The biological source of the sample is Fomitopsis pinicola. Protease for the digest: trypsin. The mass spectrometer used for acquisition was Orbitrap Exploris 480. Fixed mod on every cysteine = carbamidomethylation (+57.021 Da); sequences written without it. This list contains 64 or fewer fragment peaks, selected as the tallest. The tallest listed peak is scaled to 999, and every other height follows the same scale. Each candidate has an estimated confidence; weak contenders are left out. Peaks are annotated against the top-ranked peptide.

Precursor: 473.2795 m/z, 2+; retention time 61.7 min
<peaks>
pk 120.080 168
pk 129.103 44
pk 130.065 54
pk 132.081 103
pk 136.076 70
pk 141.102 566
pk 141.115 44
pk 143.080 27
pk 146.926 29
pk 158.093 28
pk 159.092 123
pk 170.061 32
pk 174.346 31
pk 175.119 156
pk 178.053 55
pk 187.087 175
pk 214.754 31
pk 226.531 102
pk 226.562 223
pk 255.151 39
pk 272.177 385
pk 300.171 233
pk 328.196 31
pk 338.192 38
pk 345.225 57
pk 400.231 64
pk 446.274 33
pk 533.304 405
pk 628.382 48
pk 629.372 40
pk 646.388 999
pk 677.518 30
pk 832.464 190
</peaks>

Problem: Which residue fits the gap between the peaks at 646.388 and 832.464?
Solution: A gap of 186.076 fits tryptophan (W), residue mass 186.079.

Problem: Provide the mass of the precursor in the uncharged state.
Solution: The expression (m/z − 1.00728) × 2 evaluates to 944.544 Da.

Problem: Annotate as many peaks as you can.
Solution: [(175.119, "y1 +R"), (345.225, "y3 +GL"), (446.274, "y4 +T"), (533.304, "y5 +S"), (646.388, "y6 +L"), (832.464, "y7 +W"), (300.171, "b2 +LW"), (158.093, "y1-NH3"), (328.196, "y3-NH3"), (628.382, "y6-H2O"), (272.177, "a2"), (159.092, "imm W")]

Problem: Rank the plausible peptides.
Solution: LWLSTGLR
Reliability: 99%